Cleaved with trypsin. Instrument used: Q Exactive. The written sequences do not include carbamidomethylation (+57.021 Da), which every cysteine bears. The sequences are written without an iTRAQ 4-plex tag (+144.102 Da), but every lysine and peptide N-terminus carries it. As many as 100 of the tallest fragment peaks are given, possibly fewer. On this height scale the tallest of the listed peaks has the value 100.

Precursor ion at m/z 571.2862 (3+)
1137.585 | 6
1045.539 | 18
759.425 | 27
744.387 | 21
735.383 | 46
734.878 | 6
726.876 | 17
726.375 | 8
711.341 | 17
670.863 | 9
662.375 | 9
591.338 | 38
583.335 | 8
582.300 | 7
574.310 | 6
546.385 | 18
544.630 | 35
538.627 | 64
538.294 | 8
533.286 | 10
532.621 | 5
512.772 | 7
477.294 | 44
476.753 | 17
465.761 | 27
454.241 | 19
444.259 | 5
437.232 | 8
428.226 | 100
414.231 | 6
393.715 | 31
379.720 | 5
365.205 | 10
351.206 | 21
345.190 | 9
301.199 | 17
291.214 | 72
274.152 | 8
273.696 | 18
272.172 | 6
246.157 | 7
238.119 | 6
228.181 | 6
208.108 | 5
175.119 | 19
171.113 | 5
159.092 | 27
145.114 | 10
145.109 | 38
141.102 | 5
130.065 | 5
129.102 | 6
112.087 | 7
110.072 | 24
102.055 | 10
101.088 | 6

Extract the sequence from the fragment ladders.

The uncharged mass of the precursor at m/z 571.2862 (3+) is 1710.837 Da.

Starting from water plus a proton (19.018), the y series reads from the C-terminus:
y1 291.214: +272.196 = K(+144.10)
y2 477.294: +186.080 = W
y3 591.338: +114.044 = N
y4 662.375: +71.037 = A
y5 759.425: +97.050 = P
Difference between MH+ and the last y ion: 952.42 = a stretch of undetermined residues

b series read N-terminus first; origin at a proton (1.007):
b1 274.152: +273.145 = E with the terminal +144.10
b2 345.190: +71.038 = A
b3 444.259: +99.069 = V

The complement of y 759.425 lies 509.17 from b 444.259: a stretch of undetermined residues

Combined: EAV[509.17]PANWK. These steps give only the mass of each gap.

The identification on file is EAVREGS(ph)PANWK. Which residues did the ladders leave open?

- REGS(ph): calculated 509.164, observed 509.17
Total: 1710.833 Da calculated, 1710.837 Da from the precursor.

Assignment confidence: 99%
Peak labels: y1 = 291.214; y2 = 477.294; y3 = 591.338; y4 = 662.375; y5 = 759.425; b1 = 274.152; b2 = 345.190; b3 = 444.259; b5++ = 365.205; b6++ = 393.715; y3-NH3 = 574.310; y11-H3PO4++ = 670.863; y11-NH3++ = 711.341; b4-NH3 = 583.335; b7-H3PO4++ = 428.226; b8-H3PO4++ = 476.753; b10-H3PO4 = 1137.585; a1 = 246.157; precursor-H3PO4+++ = 538.627; internal AV = 171.113; imm(E) = 102.055; imm(R-NH3) = 112.087; imm(W) = 159.092; tag ion = 145.109